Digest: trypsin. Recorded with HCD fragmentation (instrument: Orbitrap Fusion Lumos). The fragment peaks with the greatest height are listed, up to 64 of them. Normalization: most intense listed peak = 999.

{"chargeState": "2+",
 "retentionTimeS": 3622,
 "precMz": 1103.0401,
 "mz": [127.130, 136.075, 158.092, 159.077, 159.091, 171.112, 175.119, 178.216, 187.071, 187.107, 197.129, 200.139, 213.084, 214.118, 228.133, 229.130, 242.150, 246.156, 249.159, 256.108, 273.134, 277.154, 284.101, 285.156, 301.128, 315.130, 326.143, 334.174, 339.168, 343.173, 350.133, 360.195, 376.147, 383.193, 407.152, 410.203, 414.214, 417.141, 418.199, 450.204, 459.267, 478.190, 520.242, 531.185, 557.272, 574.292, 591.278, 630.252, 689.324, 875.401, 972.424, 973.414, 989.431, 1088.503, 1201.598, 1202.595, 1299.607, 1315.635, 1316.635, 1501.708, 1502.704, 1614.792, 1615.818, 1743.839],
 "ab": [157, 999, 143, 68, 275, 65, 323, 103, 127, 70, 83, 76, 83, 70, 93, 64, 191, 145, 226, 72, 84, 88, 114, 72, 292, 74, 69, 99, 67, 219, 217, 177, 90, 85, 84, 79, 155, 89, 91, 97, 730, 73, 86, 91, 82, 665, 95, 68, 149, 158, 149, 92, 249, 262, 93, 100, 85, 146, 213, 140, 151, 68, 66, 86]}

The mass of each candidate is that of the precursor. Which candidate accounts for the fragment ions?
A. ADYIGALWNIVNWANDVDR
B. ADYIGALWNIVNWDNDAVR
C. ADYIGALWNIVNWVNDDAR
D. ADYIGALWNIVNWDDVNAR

Select D (ADYIGALWNIVNWDDVNAR). In terms of matched b and y ions, the counts are 13 for A, 14 for B, 15 for C and 17 for D.

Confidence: 99%
Matched peaks: imm(Y) = 136.075, y1-NH3 = 158.092, a2 = 159.077, imm(W) = 159.091, int IG = 171.112, y1 = 175.119, b2 = 187.071, int NI-CO = 200.139, int VN = 214.118, int NI = 228.133, y2-NH3 = 229.130, int IGA = 242.150, y2 = 246.156, int YI-CO = 249.159, int WN-CO = 273.134, int YI = 277.154, int VNA = 285.156, int WN = 301.128, int YIG = 334.174, y3-NH3 = 343.173, b3 = 350.133, y3 = 360.195, int LWN = 414.214, int WDD = 417.141, y4 = 459.267, b5 = 520.242, int NWDD = 531.185, y5-NH3 = 557.272, y5 = 574.292, b6 = 591.278, y6 = 689.324, y7 = 875.401, y8-NH3 = 972.424, y8 = 989.431, y9 = 1088.503, y10 = 1201.598, y10 isotope = 1202.595, y11 = 1315.635, y11 isotope = 1316.635, y12 = 1501.708, y12 isotope = 1502.704, y13 = 1614.792